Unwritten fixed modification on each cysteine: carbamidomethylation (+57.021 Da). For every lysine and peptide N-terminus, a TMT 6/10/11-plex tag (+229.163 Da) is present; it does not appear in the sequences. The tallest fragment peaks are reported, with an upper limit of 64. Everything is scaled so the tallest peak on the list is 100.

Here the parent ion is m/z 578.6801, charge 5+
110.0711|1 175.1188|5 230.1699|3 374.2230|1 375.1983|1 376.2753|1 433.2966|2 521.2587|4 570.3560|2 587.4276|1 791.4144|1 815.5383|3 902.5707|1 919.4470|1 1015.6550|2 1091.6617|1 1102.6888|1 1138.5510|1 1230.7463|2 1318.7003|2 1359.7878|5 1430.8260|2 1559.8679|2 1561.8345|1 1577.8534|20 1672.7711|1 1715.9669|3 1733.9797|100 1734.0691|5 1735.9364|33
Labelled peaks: 376.2753 [y1] | 433.2966 [y2] | 570.3560 [y3] | 1672.7711 [y13] | 374.2230 [b2] | 521.2587 [b3] | 110.0711 [imm. H] | 230.1699 [tag ion]
Assignment: GSM(+15.99)IPNGESVHDSGAICTCTHGK
ID confidence: very likely
Next best: none found
Mods: oxidation on M3
Molecular formula: C112[13C]8H195N33[15N]2O41S3
Precursor mass error: +0.7 ppm
Intensity explained: 7%
Bond coverage: 6 of 22
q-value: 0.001
From protein: Mucin-5AC (MUC5AC, P98088)
Location: 767-789
Species: Homo sapiens
Precursor neutral mass: 2888.364 Da

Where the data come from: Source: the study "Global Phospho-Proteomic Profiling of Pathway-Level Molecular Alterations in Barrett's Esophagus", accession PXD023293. The sample was sourced from Homo sapiens. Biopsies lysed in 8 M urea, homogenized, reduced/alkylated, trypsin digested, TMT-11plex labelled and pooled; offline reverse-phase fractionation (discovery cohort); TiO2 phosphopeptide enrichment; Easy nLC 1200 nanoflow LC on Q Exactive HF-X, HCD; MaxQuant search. Sample conditions: material: esophageal biopsy; multiplexed: Barrett's esophagus, paired adjacent normal and non-Barrett's control biopsies. The proteins were cleaved with trypsin. Analysis was carried out on Q Exactive HF-X. Charge deconvolution was applied to those fragments whose charge was readable.